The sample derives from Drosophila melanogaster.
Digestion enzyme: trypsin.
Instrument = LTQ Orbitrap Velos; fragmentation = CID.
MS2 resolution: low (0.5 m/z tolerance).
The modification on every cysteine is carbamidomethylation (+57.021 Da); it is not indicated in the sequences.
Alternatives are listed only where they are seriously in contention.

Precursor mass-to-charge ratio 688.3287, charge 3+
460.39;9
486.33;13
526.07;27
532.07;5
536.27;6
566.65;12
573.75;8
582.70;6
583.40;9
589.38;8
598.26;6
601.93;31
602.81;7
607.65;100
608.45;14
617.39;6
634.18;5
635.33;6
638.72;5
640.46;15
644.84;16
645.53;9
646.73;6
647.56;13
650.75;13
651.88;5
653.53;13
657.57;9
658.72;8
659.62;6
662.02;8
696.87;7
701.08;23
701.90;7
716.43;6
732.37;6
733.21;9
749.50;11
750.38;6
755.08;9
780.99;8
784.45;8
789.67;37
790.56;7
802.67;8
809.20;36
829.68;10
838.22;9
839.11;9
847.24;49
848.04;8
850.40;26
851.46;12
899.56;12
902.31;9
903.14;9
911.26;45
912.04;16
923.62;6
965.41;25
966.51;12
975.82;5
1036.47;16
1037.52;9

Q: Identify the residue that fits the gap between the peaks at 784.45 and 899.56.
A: It works out to 115.11, which fits aspartate (D) (residue mass 115.03).

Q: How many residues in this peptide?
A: The peptide is 18 residues long.

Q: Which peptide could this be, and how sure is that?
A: LEKDNAIDKADTCENQAK, probability 99%

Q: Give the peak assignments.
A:
* 607.65 = b11 2+ or y16 3+
* 847.24 = y15 2+
* 911.26 = y16 2+
* 789.67 = y14 2+
* 850.40 = y7
* 965.41 = y8
* 1036.47 = y9
* 640.46 = y11 2+
* 486.33 = b4
* 966.51 = y8 iso1
* 899.56 = b8
* 851.46 = y7 iso1
* 749.50 = y6
* 460.39 = y4
* 1037.52 = y9 iso1
* 802.67 = b14 2+
* 784.45 = b7
* 589.38 = y5
* 696.87 = y12 2+
* 923.62 = b16 2+
* 750.38 = y6 iso1